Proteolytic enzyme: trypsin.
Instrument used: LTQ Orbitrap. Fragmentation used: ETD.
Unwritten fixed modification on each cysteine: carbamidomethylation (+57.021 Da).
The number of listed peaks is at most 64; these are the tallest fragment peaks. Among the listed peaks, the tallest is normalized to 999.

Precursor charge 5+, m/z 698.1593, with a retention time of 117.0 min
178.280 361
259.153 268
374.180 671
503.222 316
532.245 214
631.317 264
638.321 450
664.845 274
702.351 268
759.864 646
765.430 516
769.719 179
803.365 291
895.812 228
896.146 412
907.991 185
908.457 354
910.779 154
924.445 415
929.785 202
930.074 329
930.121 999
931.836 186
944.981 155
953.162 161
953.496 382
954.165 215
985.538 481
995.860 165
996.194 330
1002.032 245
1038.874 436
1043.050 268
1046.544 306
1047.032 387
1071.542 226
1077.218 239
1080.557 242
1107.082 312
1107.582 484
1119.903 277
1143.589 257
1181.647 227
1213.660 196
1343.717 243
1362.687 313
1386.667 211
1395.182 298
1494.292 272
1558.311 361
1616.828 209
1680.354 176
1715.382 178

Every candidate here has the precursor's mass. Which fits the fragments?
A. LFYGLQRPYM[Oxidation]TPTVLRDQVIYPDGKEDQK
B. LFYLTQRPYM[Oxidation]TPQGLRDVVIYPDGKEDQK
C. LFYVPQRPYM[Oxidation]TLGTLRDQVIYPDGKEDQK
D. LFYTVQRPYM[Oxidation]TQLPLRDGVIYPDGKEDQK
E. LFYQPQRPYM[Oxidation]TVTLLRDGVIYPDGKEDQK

C: LFYVPQRPYM[Oxidation]TLGTLRDQVIYPDGKEDQK. How many c and z ions match? 18 for A, 16 for B, 25 for C, 14 for D and 14 for E.

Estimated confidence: confident
What each peak is:
mz,ion
259.153,z2
374.180,z3
503.222,z4
631.317,z5
803.365,z7
532.245,z9^2
638.321,z11^2
702.351,z12^2
759.864,z13^2
944.981,z16^2
1080.557,z19^2
769.719,z20^3
908.457,z23^3
765.430,c6
1181.647,c9
664.845,c10^2
985.538,c16^2
1043.050,c17^2
1107.082,c18^2
895.812,c22^3
953.162,c24^3
995.860,c25^3
1038.874,c26^3
1077.218,c27^3
1119.903,c28^3
896.146,c22^3 13C
953.496,c24^3 13C
996.194,c25^3 13C
1107.582,c18^2 13C